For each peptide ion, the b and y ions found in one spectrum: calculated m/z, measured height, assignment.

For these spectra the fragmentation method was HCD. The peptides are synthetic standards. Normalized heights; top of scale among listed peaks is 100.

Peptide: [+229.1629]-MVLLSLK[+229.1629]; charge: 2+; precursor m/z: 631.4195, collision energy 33
361.211   96 [b1]
376.276   62 [y1]
460.279   100 [b2]
489.360   34 [y2]
573.363   90 [b3]
576.392   100 [y3]
686.447   64 [b4]
689.476   80 [y4]
773.479   25 [b5]
802.560   73 [y5]
886.563   11 [b6]
901.628   52 [y6]

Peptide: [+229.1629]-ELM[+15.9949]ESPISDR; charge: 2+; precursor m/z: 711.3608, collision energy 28
175.119   100 [y1]
290.146   3 [y2]
359.213   39 [b1]
377.178   5 [y3]
472.297   19 [b2]
587.315   10 [y5]
619.332   5 [b3]
674.347   27 [y6]
748.375   14 [b4]
803.389   5 [y7]
835.407   11 [b5]
950.425   4 [y8]
1045.544   5 [b7]
1063.509   5 [y9]
1247.603   10 [b9]

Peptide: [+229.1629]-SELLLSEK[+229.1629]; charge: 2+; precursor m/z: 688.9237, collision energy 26
317.202   22 [b1]
376.276   97 [y1]
446.245   66 [b2]
505.318   28 [y2]
559.329   57 [b3]
592.350   100 [y3]
672.413   82 [b4]
705.434   86 [y4]
785.497   80 [b5]
818.518   60 [y5]
872.529   18 [b6]
931.603   42 [y6]
1001.572   52 [b7]
1060.645   20 [y7]

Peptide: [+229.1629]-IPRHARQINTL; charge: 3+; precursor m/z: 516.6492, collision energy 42
132.102   23 [y1]
233.150   22 [y2]
298.708   45 [b3^2]
343.254   100 [b1]
367.237   13 [b4^2]
402.756   9 [b5^2]
480.806   25 [b6^2]
544.836   10 [b7^2]
601.378   9 [b8^2]
603.347   23 [y10^2]
815.473   16 [y7]
952.532   23 [y8]

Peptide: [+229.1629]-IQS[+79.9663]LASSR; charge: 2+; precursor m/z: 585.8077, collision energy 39
175.119   100 [y1]
262.151   23 [y2]
343.254   98 [b1]
349.183   27 [y3]
420.220   27 [y4]
471.313   47 [b2]
533.304   49 [y5]
822.432   4 [b5]

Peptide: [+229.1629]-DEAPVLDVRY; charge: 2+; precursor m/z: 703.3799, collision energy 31
338.182   2 [y2]
345.197   8 [b1]
437.251   100 [y3]
474.240   14 [b2]
545.277   20 [b3]
552.278   1 [y4]
612.843   7 [b9^2]
642.330   2 [b4]
741.398   9 [b5]
854.482   4 [b6]
861.483   4 [y7]
932.520   4 [y8]
969.509   44 [b7]
1061.563   3 [y9]
1068.578   1 [b8]

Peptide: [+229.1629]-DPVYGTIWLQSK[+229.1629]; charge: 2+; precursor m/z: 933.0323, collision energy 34
345.197   100 [b1]
376.276   19 [y1]
442.250   8 [b2]
463.308   24 [y2]
541.318   21 [b3]
591.366   25 [y3]
704.382   10 [b4]
704.450   11 [y4]
760.937   6 [y11^2]
761.403   11 [b5]
862.451   19 [b6]
890.530   43 [y5]
975.535   21 [b7]
1003.614   9 [y6]
1104.661   7 [y7]
1161.683   28 [y8]
1274.698   8 [b9]
1324.746   17 [y9]
1402.757   5 [b10]
1423.815   2 [y10]
1520.867   30 [y11]

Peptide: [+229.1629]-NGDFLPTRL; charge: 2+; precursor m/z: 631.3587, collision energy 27
288.203   2 [y2]
344.213   8 [b1]
401.235   3 [b2]
486.303   12 [y4]
516.262   100 [b3]
565.811   40 [b8^2]
599.388   5 [y5]
663.330   13 [b4]
746.456   67 [y6]
776.414   37 [b5]
918.504   4 [y8]
974.514   3 [b7]

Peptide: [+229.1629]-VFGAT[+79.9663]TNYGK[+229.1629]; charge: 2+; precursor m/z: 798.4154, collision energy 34
329.239   89 [b1]
376.276   100 [y1]
433.297   38 [y2]
476.307   31 [b2]
533.328   27 [b3]
596.361   23 [y3]
604.366   26 [b4]
710.403   20 [y4]
811.451   44 [y5]

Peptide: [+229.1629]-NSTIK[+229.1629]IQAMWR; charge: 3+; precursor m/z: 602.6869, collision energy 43
175.119   100 [y1]
344.213   33 [b1]
361.198   18 [y2]
431.245   21 [b2]
492.239   11 [y3]
501.821   88 [b5^2]
532.293   41 [b3]
558.363   37 [b6^2]
563.276   16 [y4]
581.342   6 [y7^2]
622.392   80 [b7^2]
637.884   5 [y8^2]
645.377   27 [b4]
657.911   35 [b8^2]
688.408   6 [y9^2]
691.334   19 [y5]
723.431   8 [b9^2]
731.924   8 [y10^2]
804.419   20 [y6]
816.471   12 [b10^2]
1161.676   4 [y7]

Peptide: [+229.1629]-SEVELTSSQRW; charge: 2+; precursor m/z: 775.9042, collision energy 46
205.097   6 [y1]
317.202   26 [b1]
361.198   7 [y2]
446.245   83 [b2]
489.257   4 [y3]
545.313   51 [b3]
576.289   3 [y4]
663.321   3 [y5]
674.356   100 [b4]
764.369   3 [y6]
787.440   19 [b5]
877.453   3 [y7]
888.488   5 [b6]
975.520   2 [b7]
1006.495   2 [y8]
1105.564   1 [y9]